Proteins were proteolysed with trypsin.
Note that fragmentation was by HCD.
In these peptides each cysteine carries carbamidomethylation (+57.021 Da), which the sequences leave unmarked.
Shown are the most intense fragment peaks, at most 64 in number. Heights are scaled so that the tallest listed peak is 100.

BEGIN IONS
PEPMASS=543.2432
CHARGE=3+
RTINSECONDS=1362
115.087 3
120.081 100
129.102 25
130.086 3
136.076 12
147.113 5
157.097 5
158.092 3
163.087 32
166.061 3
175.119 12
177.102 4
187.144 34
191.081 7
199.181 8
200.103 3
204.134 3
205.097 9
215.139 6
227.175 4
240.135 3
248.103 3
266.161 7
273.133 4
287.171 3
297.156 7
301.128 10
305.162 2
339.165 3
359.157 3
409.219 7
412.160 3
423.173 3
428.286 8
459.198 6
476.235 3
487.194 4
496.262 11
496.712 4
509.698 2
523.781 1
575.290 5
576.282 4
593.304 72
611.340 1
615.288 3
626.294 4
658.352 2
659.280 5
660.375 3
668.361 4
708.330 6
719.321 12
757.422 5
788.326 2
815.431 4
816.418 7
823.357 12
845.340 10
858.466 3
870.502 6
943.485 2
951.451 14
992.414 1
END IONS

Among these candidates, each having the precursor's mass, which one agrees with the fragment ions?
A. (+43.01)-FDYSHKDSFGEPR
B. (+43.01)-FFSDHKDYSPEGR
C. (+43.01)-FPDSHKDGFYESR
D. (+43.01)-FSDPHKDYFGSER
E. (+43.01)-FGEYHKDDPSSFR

E

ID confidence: secure, 99%
Ion assignments: Imm-F 120.08, y(5) 593.30, a(1) 163.09, y(8) 951.45, y(12)++ 719.32, y(7) 823.36, y(1) 175.12, Imm-Y 136.08, int YH 301.13, y(5)++ 297.16, b(1) 191.08, y(3) 409.22, int HK 266.16, y(6) 708.33, y(5)-H2O 575.29, y(10)++ 626.29, y(5)-NH3 576.28, int YH-CO 273.13, int GEYH 487.19, b(2) 248.10, y(8)++ 476.24, int KDD 359.16, y(1)-NH3 158.09, b(8)-NH3++ 509.70, y(2)-NH3 305.16